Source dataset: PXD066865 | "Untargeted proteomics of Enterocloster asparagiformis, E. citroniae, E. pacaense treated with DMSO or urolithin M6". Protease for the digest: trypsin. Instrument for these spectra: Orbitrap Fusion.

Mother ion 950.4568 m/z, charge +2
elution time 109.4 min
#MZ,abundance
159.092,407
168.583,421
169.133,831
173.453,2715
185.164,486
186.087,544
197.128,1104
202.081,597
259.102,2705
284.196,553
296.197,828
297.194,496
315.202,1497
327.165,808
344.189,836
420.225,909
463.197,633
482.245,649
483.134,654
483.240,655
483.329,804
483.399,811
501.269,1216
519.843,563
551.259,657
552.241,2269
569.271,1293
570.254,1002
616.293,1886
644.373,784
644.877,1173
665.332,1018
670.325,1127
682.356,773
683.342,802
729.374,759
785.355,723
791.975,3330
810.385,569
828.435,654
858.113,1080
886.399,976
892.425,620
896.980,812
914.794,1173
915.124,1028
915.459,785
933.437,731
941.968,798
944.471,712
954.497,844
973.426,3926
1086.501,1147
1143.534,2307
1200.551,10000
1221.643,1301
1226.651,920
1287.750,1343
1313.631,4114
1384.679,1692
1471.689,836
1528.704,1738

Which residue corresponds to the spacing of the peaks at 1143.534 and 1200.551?
Gap 57.017: glycine (G), residue mass 57.021.

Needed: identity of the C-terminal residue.
Lysine, K.

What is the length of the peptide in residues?
19 amino acid residues.

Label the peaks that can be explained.
y3 +WSK: 420.225
y5 +SY: 670.325
y6 +D: 785.355
y7 +T: 886.399
y8 +S: 973.426
y9 +I: 1086.501
y10 +G: 1143.534
y11 +G: 1200.551
y12 +I: 1313.631
y13 +A: 1384.679
y14 +S: 1471.689
y15 +G: 1528.704
b2 +SN: 202.081
b3 +G: 259.102
b7-18: 569.271
b7-17: 570.254
b8-18: 682.356
b8-17: 683.342
immonium W: 159.092

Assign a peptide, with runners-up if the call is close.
{"SNGLGSAIGGISTDSYWSK": "99%"}